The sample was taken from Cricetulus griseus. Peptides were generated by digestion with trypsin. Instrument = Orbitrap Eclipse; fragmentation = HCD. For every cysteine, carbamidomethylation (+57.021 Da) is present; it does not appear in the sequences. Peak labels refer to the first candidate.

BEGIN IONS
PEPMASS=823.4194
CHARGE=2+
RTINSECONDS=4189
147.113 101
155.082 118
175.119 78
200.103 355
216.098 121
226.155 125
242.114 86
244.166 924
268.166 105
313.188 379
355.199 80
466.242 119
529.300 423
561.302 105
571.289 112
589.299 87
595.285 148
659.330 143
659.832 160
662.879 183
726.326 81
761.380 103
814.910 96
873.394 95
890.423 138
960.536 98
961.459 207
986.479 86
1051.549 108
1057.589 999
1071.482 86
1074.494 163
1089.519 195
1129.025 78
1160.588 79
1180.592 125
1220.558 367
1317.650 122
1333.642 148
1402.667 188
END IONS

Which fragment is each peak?
147.113 [y1] | 244.166 [y2] | 1051.549 [y9] | 1180.592 [y10] | 1317.650 [y11] | 659.330 [y11++] | 216.098 [b2] | 466.242 [b4] | 595.285 [b5] | 726.326 [b6] | 873.394 [b7] | 986.479 [b8] | 1402.667 [b12] | 226.155 [y2-H2O] | 814.910 [prec-NH3++] | 659.832 [y11++ iso1]

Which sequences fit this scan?
1. NTIHEMFLSTLDPK - 0.99

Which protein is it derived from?
Acyl-coenzyme A thioesterase 9 (H671_xg20731, A0A061HZ82), residues 287 to 300; it is shared, with other genes numbering 1.